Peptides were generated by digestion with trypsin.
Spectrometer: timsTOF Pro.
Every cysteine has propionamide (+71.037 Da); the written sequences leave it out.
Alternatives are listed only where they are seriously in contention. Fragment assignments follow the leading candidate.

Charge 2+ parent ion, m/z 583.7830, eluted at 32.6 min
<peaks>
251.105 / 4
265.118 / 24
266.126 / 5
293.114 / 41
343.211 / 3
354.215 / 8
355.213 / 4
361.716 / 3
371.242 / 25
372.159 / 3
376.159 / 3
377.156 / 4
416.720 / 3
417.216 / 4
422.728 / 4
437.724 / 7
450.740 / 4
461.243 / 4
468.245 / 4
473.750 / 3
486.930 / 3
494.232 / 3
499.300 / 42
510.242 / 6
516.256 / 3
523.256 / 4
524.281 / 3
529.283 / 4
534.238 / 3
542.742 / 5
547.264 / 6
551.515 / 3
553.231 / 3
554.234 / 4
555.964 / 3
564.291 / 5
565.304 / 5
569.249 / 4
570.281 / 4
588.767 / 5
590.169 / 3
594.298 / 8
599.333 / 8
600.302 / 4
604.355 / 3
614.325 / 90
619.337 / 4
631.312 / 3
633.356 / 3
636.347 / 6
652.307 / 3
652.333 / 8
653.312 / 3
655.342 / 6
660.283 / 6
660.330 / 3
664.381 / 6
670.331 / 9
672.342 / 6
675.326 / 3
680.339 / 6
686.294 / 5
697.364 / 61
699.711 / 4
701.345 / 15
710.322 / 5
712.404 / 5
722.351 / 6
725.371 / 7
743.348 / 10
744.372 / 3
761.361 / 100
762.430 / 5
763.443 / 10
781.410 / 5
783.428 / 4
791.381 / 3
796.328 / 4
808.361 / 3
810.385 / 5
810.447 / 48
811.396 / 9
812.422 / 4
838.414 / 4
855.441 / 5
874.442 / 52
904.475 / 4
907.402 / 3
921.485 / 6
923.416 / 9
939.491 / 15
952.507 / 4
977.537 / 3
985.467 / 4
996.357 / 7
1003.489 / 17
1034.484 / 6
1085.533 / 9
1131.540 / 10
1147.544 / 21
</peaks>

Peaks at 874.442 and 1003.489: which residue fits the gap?
The gap amounts to 129.047; the matching residue is glutamate (E) at residue mass 129.043.

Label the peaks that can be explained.
371.242,y3 +PVR
499.300,y5 +GA
614.325,y6 +D
761.361,y7 +M(+15.99)
874.442,y8 +I
437.724,y8^2+
1003.489,y9 +E
293.114,b2 +YE
553.231,b4 +IM(+15.99)
796.328,b7 +DGA
354.215,y3-NH3
697.364,y7-CH4SO
743.348,y7-H2O
810.447,y8-CH4SO
939.491,y9-CH4SO
985.467,y9-H2O
265.118,a2

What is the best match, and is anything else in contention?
{"YEIM(+15.99)DGAPVR": 0.99}

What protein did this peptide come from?
Vacuolar protein sorting-associated protein 26B (VPS26B, Q4G0F5), residues 231 to 240.